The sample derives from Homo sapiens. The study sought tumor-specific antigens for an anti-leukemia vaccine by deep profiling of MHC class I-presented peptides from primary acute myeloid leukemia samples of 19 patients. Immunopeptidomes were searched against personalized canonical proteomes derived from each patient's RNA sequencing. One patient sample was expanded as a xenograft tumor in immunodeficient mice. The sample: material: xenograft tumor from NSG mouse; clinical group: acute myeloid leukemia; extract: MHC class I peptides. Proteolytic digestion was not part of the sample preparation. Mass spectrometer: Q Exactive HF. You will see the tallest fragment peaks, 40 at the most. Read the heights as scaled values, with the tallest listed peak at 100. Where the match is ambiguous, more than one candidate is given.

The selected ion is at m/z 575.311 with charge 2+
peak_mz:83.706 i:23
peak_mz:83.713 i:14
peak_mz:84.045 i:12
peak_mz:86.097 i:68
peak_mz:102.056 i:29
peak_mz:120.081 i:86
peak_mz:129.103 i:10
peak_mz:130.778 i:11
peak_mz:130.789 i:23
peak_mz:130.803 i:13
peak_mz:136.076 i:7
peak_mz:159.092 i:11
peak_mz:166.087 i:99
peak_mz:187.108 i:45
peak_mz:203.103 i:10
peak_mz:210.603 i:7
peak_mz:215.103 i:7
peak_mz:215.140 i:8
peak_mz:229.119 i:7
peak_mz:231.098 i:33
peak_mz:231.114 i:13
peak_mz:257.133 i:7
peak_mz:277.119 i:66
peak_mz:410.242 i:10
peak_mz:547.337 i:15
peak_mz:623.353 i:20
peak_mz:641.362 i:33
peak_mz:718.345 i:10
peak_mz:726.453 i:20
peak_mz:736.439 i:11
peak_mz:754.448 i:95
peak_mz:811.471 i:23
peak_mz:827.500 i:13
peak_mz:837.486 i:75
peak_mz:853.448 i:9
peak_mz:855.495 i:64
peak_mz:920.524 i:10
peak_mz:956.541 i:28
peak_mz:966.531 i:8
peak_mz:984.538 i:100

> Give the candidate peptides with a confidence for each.
EIRELLTEF
ID confidence: 0.99

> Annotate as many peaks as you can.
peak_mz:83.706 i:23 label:unassigned
peak_mz:83.713 i:14 label:unassigned
peak_mz:84.045 i:12 label:imm(E-H2O)
peak_mz:86.097 i:68 label:imm(L/I)
peak_mz:102.056 i:29 label:a1+
peak_mz:120.081 i:86 label:imm(F)
peak_mz:129.103 i:10 label:unassigned
peak_mz:130.778 i:11 label:unassigned
peak_mz:130.789 i:23 label:unassigned
peak_mz:130.803 i:13 label:unassigned
peak_mz:136.076 i:7 label:unassigned
peak_mz:159.092 i:11 label:unassigned
peak_mz:166.087 i:99 label:y1+
peak_mz:187.108 i:45 label:unassigned
peak_mz:203.103 i:10 label:internal TE-CO
peak_mz:210.603 i:7 label:unassigned
peak_mz:215.103 i:7 label:unassigned
peak_mz:215.140 i:8 label:a2+
peak_mz:229.119 i:7 label:unassigned
peak_mz:231.098 i:33 label:internal TE
peak_mz:231.114 i:13 label:unassigned
peak_mz:257.133 i:7 label:unassigned
peak_mz:277.119 i:66 label:y2-H2O+
peak_mz:410.242 i:10 label:unassigned
peak_mz:547.337 i:15 label:unassigned
peak_mz:623.353 i:20 label:b5-H2O+
peak_mz:641.362 i:33 label:b5+
peak_mz:718.345 i:10 label:unassigned
peak_mz:726.453 i:20 label:a6+
peak_mz:736.439 i:11 label:b6-H2O+
peak_mz:754.448 i:95 label:b6+
peak_mz:811.471 i:23 label:unassigned
peak_mz:827.500 i:13 label:a7+
peak_mz:837.486 i:75 label:b7-H2O+
peak_mz:853.448 i:9 label:unassigned
peak_mz:855.495 i:64 label:b7+
peak_mz:920.524 i:10 label:unassigned
peak_mz:956.541 i:28 label:a8+
peak_mz:966.531 i:8 label:b8-H2O+
peak_mz:984.538 i:100 label:b8+